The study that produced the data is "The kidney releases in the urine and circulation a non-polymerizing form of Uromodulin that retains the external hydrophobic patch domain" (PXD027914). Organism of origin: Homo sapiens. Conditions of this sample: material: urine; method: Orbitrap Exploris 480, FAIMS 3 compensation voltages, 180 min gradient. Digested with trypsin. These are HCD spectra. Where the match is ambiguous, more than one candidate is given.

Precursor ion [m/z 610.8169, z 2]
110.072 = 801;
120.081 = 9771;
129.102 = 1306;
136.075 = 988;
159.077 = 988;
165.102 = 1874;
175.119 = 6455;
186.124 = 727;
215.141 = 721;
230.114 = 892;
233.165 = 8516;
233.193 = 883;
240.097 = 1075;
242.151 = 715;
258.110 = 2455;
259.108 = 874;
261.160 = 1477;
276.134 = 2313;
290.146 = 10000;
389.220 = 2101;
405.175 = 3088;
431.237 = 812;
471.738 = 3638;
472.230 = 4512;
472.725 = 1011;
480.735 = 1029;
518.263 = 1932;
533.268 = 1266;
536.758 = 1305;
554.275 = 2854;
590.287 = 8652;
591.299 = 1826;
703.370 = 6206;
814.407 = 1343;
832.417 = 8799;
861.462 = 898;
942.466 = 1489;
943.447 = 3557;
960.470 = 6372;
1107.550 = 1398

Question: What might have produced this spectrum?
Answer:
* LFQEIGKDDR | secure, 99%

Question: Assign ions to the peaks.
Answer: 120.08 F immonium, 175.12 y1, 186.12 int(GK), 230.11 int(QE-CO), 233.17 a2, 240.10 int(QE-H2O), 258.11 int(QE), 261.16 b2, 276.13 int(FQ), 290.15 y2, 389.22 b3, 405.18 y3, 471.74 y8-H2O 2+, 472.23 y8-NH3 2+, 480.74 y8 2+, 518.26 b4, 533.27 y4, 554.28 y9 2+, 590.29 y5, 703.37 y6, 814.41 y7-H2O, 832.42 y7, 942.47 y8-H2O, 943.45 y8-NH3, 960.47 y8, 1107.55 y9

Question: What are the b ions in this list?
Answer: b2, b3 and b4.

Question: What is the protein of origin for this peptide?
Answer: Serpin B12 (SERPINB12, Q96P63), residues 15 to 24.

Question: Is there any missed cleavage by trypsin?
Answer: 1 in total, after K7.

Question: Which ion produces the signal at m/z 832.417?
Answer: m/z 832.417 is y7: the last 7 residues (EIGKDDR), charge 1+.